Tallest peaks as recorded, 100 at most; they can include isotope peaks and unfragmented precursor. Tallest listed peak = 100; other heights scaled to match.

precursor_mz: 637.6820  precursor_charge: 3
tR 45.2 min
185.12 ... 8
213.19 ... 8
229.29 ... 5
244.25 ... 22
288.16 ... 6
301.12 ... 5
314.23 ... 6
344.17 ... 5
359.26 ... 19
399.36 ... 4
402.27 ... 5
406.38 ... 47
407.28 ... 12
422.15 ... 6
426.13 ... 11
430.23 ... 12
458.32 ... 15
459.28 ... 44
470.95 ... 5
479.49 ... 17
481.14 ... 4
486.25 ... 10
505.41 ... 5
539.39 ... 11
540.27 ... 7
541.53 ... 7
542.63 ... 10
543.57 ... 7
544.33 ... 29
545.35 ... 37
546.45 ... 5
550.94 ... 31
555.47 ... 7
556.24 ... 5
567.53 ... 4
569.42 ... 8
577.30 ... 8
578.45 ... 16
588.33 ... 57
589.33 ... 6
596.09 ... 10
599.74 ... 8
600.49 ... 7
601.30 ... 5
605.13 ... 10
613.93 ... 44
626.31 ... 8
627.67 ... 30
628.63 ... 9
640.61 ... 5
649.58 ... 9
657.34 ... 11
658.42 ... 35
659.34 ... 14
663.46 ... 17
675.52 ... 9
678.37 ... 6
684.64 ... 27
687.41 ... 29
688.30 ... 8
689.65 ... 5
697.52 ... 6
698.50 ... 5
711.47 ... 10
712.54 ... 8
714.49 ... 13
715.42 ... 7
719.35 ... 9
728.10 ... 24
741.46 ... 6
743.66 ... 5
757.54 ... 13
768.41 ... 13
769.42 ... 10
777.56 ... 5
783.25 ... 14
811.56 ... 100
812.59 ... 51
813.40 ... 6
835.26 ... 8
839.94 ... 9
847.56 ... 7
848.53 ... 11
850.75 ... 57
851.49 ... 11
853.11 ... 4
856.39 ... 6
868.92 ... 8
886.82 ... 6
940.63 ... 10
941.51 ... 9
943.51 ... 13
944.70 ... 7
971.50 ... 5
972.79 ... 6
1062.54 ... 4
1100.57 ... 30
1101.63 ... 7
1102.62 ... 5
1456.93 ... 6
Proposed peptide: RVGILTAGGDC[Carbamidomethyl]PGLNAAIR (prob. 99%)
Matched intensity: 31%
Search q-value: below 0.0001
Source protein: ATP-dependent 6-phosphofructokinase (pfkA, U1FCF5)
Position in protein: 6-24
Taxon: Cutibacterium granulosum
Measured neutral mass: 1910.024 Da
Residues the ladder does not order: R1-L5, T6-A7, G8-D10, I18-R19
Labelled peaks: 288.16 y_2, 359.26 y_3, 430.23 y_4, 544.33 y_5, 657.34 y_6, 714.49 y_7, 811.56 y_8, 406.38 y_8++, 971.50 y_9, 486.25 y_9++, 539.39 b_5, 711.47 b_7, 940.63 b_10, 470.95 b_10++, 1100.57 b_11, 550.94 b_11++, 599.74 b_12++, 684.64 b_14++, 741.46 b_15++, 675.52 b_14-H2O++, 868.92 b_18++ or y_18-H2O++, 715.42 y_7 isotope, 1101.63 b_11 isotope

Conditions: The sample derives from Cutibacterium granulosum DSM 20700. Enzyme used for proteolysis: trypsin. Acquired on Orbitrap Fusion Lumos with CID. Low-resolution MS/MS; allow 0.5 m/z on fragment masses.